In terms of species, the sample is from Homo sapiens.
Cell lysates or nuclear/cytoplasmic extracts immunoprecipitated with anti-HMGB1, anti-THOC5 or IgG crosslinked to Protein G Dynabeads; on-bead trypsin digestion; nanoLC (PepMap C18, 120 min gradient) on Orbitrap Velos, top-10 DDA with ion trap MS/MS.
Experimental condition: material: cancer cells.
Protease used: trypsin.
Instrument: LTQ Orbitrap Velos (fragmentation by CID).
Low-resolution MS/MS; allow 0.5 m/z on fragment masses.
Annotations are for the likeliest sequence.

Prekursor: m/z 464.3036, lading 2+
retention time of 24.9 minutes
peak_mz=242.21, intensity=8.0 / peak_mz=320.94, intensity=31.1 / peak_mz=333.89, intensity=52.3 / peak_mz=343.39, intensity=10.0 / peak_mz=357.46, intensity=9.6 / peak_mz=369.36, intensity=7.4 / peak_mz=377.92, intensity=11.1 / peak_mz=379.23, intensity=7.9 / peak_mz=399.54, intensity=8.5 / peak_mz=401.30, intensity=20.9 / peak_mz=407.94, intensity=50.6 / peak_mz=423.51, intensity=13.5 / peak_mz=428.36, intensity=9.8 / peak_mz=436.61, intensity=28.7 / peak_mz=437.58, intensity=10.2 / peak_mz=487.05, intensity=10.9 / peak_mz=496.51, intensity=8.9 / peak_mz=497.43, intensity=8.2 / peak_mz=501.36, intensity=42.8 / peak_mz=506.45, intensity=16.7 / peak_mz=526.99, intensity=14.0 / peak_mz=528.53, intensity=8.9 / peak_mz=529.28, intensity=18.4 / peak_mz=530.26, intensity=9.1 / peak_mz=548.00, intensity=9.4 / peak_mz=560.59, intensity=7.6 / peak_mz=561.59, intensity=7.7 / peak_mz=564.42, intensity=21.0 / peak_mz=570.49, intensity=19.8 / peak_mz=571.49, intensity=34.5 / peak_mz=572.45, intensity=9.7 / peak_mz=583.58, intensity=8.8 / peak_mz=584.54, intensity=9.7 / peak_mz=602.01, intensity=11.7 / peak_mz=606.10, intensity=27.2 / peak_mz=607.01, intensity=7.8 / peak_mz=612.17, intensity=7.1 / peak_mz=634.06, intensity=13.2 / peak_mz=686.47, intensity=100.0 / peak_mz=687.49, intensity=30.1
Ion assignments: 242.21: b2+; 320.94: b6++; 401.30: y3+; 407.94: y7++; 571.49: y5+; 572.45: y5+ iso1; 686.47: y6+; 687.49: y6+ iso1
Best candidate: IKDGLIIR
Estimated confidence: 95%
Mods: none | Molecular formula: C42H78N12O11 | Monoisotopic mass: 926.5913 Da | Bonds covered: 5 of 7 | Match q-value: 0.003 | Source protein: Large ribosomal subunit protein eL19 (RPL19, P84098) | Protein positions: 45-52 | Species: Homo sapiens | Observed mass: 926.593 Da | Specificity: one end was not made by the enzyme | Order not shown by the fragments: G4-L5, I7-R8